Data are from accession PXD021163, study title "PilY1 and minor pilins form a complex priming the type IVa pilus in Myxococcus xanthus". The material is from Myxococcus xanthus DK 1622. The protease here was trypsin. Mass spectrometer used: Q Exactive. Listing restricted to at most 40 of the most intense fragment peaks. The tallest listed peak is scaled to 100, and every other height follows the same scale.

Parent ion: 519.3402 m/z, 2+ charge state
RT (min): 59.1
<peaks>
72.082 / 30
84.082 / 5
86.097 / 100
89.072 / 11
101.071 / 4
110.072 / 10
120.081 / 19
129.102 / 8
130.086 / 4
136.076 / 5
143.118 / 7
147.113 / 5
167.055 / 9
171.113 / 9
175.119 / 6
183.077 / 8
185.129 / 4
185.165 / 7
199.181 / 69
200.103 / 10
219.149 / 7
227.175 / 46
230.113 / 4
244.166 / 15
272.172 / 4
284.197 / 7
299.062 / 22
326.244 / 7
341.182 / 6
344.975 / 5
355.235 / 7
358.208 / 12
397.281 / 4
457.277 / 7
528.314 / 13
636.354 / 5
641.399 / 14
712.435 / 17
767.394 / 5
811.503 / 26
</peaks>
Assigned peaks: [(72.082, "imm. V"), (84.082, "imm. K-NH3"), (86.097, "imm. L/I"), (129.102, "y_1-H2O"), (130.086, "y_1-NH3"), (143.118, "internal VA-CO"), (147.113, "y_1"), (171.113, "internal VA"), (185.129, "internal AI"), (199.181, "a_2"), (227.175, "b_2"), (244.166, "y_2"), (284.197, "internal IVA"), (326.244, "b_3"), (341.182, "y_3-NH3"), (355.235, "internal VAIA"), (358.208, "y_3"), (397.281, "b_4"), (457.277, "y_4"), (528.314, "y_5"), (641.399, "y_6"), (712.435, "y_7"), (811.503, "y_8")]
Top hit: LIVAIAVNPK [99%]
Modifications: none
Elemental formula: C49H88N12O12
Precursor mass error: +1.3 ppm
Explained intensity: 75%
Bonds covered: 8 of 9
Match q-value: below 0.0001
Protein match: Phosphopantetheine adenylyltransferase (coaD, Q1D6Z1)